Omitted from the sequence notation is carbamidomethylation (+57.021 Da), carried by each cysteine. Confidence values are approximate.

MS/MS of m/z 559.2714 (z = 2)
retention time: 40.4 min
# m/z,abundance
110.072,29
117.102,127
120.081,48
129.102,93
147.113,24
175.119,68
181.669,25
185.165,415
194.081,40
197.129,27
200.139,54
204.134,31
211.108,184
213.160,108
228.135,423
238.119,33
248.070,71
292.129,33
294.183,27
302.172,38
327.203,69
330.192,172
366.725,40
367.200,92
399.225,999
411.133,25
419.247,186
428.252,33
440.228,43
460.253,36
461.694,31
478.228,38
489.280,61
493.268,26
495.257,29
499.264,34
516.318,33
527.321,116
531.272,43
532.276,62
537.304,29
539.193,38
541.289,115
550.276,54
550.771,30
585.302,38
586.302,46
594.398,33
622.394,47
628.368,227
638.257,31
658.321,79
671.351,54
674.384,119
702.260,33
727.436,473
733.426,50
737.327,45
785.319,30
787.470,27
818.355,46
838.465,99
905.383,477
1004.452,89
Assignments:
y1-H2O	129.102
y1	147.113
a2	185.165
y2	204.134
b2	213.160
y3	367.200
int SCY	411.133
y4-NH3	478.228
y4	495.257
int SCYQ	539.193
y5	658.321
y6	818.355
y7	905.383
y8	1004.452
Candidates:
#1 IVSCYQYGK (0.99)
Mods: only the fixed ones | Calculated monoisotopic mass: 1116.5274 Da | Error: +0.8 ppm | Cleavages seen: 8 of 8 | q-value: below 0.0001 | Protein: Putative peptidoglycan hydrolase Rv2525c (Rv2525c, I6XEI5) | Residues: 96-104 | Species: Mycobacterium tuberculosis | Measured neutral mass: 1116.528 Da

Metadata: Taxonomy: Mycobacterium tuberculosis H37Rv. The digesting enzyme was trypsin. Analysis was carried out on Orbitrap Eclipse.